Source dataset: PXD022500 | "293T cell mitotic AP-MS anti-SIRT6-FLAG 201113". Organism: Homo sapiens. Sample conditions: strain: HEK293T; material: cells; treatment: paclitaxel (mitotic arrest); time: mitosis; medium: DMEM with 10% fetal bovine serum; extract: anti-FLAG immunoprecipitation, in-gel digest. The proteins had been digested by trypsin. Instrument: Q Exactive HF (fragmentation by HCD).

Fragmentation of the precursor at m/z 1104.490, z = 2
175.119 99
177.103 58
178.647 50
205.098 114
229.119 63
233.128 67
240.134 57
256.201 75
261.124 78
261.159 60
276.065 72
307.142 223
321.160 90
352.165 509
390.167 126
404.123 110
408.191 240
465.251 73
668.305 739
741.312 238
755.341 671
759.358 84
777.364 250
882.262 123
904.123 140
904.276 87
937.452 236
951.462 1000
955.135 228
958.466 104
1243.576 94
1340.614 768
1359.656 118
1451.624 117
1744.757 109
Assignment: GFFIC[+57.0215]DQPYEPVSPYSC[+71.0371]K, probability 75%
What each peak is: 177.103 (a2+), 205.098 (b2+), 233.128 (int PY-CO), 261.124 (int PY), 261.159 (int FI), 276.065 (int C[+57.0215]D), 321.160 (y2+), 352.165 (b3+), 390.167 (int PYE), 404.123 (int C[+57.0215]DQ), 408.191 (y3+), 465.251 (b4+), 668.305 (y5+), 755.341 (y6+), 951.462 (y8+), 1243.576 (y10+), 1340.614 (y11+)